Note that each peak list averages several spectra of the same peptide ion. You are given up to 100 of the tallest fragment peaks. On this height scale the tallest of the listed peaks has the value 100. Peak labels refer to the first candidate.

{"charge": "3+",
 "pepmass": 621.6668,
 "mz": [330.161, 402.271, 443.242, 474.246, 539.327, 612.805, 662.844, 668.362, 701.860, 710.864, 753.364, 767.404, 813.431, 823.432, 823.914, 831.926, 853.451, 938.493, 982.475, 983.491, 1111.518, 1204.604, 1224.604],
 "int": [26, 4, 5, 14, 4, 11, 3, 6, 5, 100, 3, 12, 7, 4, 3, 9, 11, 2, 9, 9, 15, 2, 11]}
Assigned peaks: {"539.327": "y5", "668.362": "y6", "982.475": "y9", "1111.518": "y10", "1224.604": "y11", "612.805": "y11++", "710.864": "y13++", "767.404": "y14++", "831.926": "y15++", "330.161": "b3", "443.242": "b4", "701.860": "y13-H2O++", "983.491": "y9 isotope"}
Candidate: SIEIPVIEEGQEHALAK
Confidence in the match: very strong, 99%
Competing matches: -
Elemental formula: C82H135N21O28
Theoretical neutral mass: 1861.9785 Da
Matched intensity: 80%
Stretches of unproven order: S1-I2, P5-V6, E9-Q11, H13-K17

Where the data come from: Sample: Zea mays. Frag. method: CID.